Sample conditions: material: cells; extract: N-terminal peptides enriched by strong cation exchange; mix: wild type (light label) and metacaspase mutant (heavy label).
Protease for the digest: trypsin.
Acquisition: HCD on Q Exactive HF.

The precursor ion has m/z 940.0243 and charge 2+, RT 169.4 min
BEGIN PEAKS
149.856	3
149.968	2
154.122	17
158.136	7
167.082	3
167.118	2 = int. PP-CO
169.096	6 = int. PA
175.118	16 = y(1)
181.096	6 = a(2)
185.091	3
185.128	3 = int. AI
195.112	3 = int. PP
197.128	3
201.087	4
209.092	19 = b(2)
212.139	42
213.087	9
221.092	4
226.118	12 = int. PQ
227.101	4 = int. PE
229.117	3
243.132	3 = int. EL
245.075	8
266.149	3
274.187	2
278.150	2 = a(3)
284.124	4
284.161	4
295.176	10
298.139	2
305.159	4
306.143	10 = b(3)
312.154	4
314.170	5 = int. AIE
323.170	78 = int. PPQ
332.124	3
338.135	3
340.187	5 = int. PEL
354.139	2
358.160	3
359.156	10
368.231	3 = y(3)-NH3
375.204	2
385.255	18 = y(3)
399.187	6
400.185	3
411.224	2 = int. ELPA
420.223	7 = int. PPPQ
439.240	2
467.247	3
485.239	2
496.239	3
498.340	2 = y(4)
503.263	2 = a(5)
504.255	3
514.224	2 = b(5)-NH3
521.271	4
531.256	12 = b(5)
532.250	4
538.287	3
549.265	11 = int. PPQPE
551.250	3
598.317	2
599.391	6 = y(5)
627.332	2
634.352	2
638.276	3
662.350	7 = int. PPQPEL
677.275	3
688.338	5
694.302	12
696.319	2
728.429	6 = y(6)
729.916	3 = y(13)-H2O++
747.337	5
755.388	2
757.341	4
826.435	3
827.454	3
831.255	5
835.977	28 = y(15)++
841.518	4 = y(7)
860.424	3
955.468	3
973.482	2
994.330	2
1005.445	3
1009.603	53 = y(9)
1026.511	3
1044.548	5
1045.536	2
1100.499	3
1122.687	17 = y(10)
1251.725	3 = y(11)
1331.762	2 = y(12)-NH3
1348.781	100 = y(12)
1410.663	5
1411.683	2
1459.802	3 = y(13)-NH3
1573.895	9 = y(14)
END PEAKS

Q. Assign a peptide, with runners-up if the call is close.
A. {"(pyro)-QPPPQPELPAIETLPLR": "confident"}